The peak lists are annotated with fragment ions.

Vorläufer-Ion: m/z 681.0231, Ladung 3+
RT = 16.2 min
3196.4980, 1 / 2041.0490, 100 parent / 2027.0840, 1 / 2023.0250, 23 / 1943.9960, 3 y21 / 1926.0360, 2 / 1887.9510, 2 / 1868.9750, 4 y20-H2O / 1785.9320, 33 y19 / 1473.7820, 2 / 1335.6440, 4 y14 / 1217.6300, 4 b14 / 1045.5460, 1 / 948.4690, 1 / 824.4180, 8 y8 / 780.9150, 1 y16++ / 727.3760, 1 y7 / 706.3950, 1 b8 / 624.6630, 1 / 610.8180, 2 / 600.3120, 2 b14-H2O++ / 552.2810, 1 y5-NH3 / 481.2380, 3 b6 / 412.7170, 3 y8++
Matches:
#1 PGTPGAPKPATGNAPGTPNPNK (0.90)
Elemental formula: C88H141N27O29
Intensity explained: 82%
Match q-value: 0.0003
Source protein: Translation initiation factor IF-2 (infB, A5FJF9)
Protein positions: 268-289
Protein's organism: Flavobacterium johnsoniae
Observed mass: 2040.047 Da
Stretches of unproven order: G2-T3, P4-A6, P7-K8, P9-A14, G16-K22

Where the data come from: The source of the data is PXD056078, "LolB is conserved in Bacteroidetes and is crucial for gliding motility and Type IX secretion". The material is from Flavobacterium johnsoniae. Cleaved with trypsin. Acquired on timsTOF Pro.